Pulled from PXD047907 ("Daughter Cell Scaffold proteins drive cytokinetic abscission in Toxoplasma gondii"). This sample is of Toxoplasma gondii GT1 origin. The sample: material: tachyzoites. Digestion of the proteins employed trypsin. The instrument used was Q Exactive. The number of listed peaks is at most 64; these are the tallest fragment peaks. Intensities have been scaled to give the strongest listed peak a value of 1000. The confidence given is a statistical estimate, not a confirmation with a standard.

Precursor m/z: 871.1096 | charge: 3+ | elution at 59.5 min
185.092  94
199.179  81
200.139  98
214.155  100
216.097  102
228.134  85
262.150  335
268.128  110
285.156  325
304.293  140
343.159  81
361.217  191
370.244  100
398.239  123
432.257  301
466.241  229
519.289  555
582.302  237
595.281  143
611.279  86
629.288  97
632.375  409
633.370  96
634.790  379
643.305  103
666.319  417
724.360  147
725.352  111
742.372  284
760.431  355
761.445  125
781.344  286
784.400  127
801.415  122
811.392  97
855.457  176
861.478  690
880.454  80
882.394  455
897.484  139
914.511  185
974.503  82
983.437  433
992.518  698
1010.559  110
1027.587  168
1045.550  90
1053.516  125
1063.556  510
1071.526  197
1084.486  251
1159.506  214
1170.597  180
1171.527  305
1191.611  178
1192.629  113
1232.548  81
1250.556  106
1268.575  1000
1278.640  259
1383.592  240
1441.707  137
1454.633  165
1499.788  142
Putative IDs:
1. ISAQDQVLSEVYSQAMTQLSAVSR (near certain)
Modifications: none | Calculated mass: 2610.2959 Da | Precursor mass error: +4.2 ppm | Intensity explained: 46% | Backbone bonds with an ion: 16 of 23 | Stretches of unproven order: I1-Q6, S9-E10, S23-R24
Labelled peaks: y9 (992.518) | y8 (861.478) | y5 (519.289) | y10 (1063.556) | y6 (632.375) | y7 (760.431) | y2 (262.150) | y4 (432.257) | b7 (742.372) | y12 (1278.640) | b10 (1071.526) | y3 (361.217) | b11 (1170.597) | y11 (1191.611) | b8 (855.457) | b7-H2O (724.360) | y13 (1441.707) | b10-H2O (1053.516) | b7-NH3 (725.352) | b6 (643.305) | internal SQ (216.097) | internal QV-CO (200.139) | y10-H2O (1045.550) | internal QV (228.134) | y9-H2O (974.503) | internal DQV (343.159)